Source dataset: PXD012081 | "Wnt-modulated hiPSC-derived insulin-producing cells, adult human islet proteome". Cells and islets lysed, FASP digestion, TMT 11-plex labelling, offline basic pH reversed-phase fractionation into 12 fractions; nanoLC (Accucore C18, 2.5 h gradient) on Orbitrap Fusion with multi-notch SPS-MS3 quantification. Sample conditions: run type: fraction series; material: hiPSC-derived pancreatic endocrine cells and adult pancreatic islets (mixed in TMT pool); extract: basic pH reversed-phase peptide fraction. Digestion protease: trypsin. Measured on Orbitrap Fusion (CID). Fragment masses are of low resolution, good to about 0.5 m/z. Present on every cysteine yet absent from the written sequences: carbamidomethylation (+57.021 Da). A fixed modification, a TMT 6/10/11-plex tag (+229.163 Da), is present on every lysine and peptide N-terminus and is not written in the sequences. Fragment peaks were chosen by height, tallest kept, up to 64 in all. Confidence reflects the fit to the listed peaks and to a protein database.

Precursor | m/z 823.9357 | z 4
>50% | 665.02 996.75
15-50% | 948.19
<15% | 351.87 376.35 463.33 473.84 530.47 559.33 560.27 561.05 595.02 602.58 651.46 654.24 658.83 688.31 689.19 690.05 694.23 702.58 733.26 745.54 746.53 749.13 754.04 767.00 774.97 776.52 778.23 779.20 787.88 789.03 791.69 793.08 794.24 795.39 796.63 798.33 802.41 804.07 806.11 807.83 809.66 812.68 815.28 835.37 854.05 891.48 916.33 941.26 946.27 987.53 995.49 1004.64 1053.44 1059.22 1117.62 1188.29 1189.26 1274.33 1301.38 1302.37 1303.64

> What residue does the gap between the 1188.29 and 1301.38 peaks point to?
The spacing comes out at 113.09. That corresponds to leucine or isoleucine (L/I), residue mass 113.08.

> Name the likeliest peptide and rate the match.
EAEEEELEIPPQYQAGGSGIHRPVAK, 0.99

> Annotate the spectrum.
754.04 y13++ | 948.19 y16++ | 996.75 y17++ | 665.02 y17+++ | 688.31 b4 | 946.27 b6 | 1188.29 b8 | 1301.38 b9 | 1189.26 b8 M+1 | 1302.37 b9 M+1

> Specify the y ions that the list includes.
y13, y16 and y17.

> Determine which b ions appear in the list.
b4, b6, b8 and b9.